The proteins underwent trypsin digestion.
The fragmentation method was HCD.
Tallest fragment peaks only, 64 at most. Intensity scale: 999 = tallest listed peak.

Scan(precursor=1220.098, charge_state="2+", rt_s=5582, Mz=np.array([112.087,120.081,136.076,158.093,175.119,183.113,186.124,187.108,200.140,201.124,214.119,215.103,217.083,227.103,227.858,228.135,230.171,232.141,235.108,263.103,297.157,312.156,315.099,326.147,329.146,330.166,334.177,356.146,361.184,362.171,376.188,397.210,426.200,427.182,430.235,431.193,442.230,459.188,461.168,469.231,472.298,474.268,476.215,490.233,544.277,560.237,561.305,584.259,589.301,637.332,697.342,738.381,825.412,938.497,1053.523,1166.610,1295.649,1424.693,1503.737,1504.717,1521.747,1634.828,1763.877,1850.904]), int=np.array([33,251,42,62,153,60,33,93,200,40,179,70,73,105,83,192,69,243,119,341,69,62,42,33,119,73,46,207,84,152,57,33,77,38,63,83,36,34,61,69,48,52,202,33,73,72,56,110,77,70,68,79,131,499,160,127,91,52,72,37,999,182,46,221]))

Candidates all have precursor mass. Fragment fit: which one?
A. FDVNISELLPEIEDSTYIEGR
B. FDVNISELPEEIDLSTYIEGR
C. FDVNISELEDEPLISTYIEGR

B.

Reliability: 99%
Marked peaks: 1521.747 is y(13), 938.497 is y(8), 263.103 is b(2), 120.081 is immonium F, 232.141 is y(2), 1850.904 is y(16), 356.146 is int(PEE), 476.215 is b(4), 200.140 is int(NI-CO), 228.135 is int(NI), 1634.828 is y(14), 214.119 is int(VN), 1053.523 is y(9), 175.119 is y(1), 362.171 is b(3), 825.412 is y(7), 1166.610 is y(10), 235.108 is a(2), 329.146 is int(DVN), 584.259 is int(PEEID), 227.103 is int(PE), 187.108 is int(DV-CO), 1295.649 is y(11), 361.184 is y(3), 738.381 is y(6), 589.301 is b(5), 217.083 is int(SE), 330.166 is int(ISE), 1503.737 is y(13)-H2O, 215.103 is int(DV), 637.332 is y(5), 469.231 is int(ELPE), 697.342 is int(PEEIDL), 312.156 is int(ISE-H2O), 158.093 is y(1)-NH3, 183.113 is int(IS-H2O), 561.305 is a(5), 474.268 is y(4), 1424.693 is y(12), 334.177 is a(3), 1763.877 is y(15), 136.076 is immonium Y, 201.124 is int(IS), 1504.717 is y(13)-NH3, 442.230 is int(DVNI), 459.188 is b(4)-NH3, 112.087 is immonium R-NH3, 186.124 is int(VN-CO)